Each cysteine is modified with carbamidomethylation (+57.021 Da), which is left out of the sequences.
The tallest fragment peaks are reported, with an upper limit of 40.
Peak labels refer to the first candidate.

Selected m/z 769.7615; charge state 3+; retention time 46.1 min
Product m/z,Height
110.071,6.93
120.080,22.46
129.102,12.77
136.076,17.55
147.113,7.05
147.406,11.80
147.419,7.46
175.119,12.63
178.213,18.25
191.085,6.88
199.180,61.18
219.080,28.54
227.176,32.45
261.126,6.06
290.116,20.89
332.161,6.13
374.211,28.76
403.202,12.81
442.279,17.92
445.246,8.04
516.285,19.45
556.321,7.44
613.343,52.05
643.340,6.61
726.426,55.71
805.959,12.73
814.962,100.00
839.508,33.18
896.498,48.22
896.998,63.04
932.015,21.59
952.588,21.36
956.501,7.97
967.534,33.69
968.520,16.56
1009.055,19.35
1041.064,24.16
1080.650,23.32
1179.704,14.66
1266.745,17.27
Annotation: 175.12 y1+, 442.28 y4+, 556.32 y5+, 613.34 y6+, 726.43 y7+, 839.51 y8+, 952.59 y9+, 1080.65 y10+, 1266.75 y12+, 814.96 y16++, 896.50 y17++, 932.02 y18++, 967.53 y19++, 1041.06 y20++, 227.18 b2+, 374.21 b3+, 445.25 b4+, 516.29 b5+, 805.96 y16-H2O++, 1009.06 y20-CH4SO++, 199.18 a2+, 191.09 M(+15.99)A-CO internal, 219.08 M(+15.99)A internal, 261.13 IM(+15.99) internal, 290.12 M(+15.99)AA internal, 332.16 IM(+15.99)A internal, 403.20 IM(+15.99)AA internal, 110.07 immonium H, 136.08 immonium Y, 897.00 y17++ 13C
Best hit: IIM(+15.99)AAYPAGHSVQLILGNPGLR
Assignment confidence: 99%
Modifications: oxidation on M3; Calculated mass: 2306.2569 Da; Intensity explained: 87%; Bond coverage: 14 of 21

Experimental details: Sample conditions: run type: standard; material: synthetic tryptic peptide pool. Run on Orbitrap Fusion ETD, fragmented with HCD. The sample consists of synthetic peptides.